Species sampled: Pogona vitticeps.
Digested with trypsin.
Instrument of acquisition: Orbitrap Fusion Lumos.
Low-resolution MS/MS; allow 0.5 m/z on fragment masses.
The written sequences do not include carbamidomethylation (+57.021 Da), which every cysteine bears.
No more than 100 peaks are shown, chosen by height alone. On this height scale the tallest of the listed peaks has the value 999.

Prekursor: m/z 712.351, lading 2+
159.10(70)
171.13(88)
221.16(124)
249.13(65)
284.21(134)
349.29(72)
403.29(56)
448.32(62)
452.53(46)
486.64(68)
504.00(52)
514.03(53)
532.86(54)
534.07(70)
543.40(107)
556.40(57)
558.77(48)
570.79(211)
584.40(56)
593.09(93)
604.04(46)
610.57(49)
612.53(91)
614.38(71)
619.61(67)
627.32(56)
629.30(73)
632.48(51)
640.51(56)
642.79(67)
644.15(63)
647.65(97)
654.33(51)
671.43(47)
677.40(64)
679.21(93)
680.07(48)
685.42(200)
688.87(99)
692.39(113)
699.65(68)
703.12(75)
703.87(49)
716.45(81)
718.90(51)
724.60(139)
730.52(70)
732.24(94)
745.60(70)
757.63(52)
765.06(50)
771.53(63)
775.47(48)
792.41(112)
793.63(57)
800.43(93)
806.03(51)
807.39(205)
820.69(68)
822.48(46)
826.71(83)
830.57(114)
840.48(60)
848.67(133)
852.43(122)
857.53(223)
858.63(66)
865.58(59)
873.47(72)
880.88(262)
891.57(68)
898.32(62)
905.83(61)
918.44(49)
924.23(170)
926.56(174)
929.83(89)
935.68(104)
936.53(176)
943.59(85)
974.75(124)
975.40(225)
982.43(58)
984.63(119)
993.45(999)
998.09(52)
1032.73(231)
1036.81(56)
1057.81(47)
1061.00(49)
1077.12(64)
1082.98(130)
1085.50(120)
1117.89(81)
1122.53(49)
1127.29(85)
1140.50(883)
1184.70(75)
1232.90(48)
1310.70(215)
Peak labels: b2 (171.13), b3 (284.21), y3 (349.29), a4 (403.29), y4 (448.32), y10++ (570.79), y11++ (627.32), y6 (692.39), b7 (732.24), y7 (807.39), y8-H2O (918.44), y8 (936.53), y9-H2O (975.40), y9 (993.45), y10-H2O (1122.53), y10 (1140.50), y12 (1310.70)
Best hit: IGIFGEDEDVTTK
Conf.: confident, 99%
Modified residues: none; Calculated monoisotopic mass: 1422.6878 Da; Explained intensity: 35%; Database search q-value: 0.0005; From protein: Calcium-transporting ATPase (ATP2A2, A0ABM5F2E0); Position in protein: 638-650; Precursor neutral mass: 1422.687 Da; Order not shown by the fragments: E8-D9, T11-K13